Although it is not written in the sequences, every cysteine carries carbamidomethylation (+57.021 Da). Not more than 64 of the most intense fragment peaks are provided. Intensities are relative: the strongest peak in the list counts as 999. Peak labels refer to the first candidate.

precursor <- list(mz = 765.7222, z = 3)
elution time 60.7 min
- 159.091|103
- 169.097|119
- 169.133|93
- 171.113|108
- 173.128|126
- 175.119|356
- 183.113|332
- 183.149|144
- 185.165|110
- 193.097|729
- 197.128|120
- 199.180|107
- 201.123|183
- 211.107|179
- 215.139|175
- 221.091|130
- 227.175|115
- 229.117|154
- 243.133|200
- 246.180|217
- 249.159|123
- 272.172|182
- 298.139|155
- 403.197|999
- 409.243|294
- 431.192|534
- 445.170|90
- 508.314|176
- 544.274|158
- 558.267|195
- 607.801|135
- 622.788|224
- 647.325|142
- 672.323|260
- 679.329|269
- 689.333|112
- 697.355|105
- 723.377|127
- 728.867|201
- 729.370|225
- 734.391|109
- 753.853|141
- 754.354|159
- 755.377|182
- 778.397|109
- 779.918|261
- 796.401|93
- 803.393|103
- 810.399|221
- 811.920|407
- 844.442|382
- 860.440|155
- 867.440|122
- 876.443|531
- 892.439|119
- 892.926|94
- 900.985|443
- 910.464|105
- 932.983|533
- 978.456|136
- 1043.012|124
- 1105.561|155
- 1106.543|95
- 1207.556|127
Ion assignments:
ion	m/z
y2	246.180
y3	409.243
y4	508.314
y9	1105.561
y12^2	755.377
y13^2	811.920
y14^2	876.443
y15^2	932.983
b2	211.107
b4	431.192
b5	544.274
y12-CH4SO^2	723.377
y13-CH4SO^2	779.918
y14-CH4SO^2	844.442
y14-H2O^2	867.440
y15-CH4SO^2	900.985
b2-H2O	193.097
b12-NH3^2	679.329
a2	183.113
a4	403.197
Sequences that fit:
  (pyro)-QVGYLELM(ox)TRPSFHEVYVK (prob. 70%)
  (pyro)-QVGYIELM(ox)TRPSFHEVYVK (prob. 30%)
Mass alone cannot separate the I and L versions.

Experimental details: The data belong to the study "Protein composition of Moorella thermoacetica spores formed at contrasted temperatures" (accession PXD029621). Sample from Moorella thermoacetica ATCC 39073. The sample: strain: ATCC 39073; material: spores; treatment: sporulation at 55 °C; medium: meat liver agar; extract: total spore protein extract. The digesting enzyme was trypsin. The instrument in this experiment was Exactive Plus; ions were fragmented by HCD.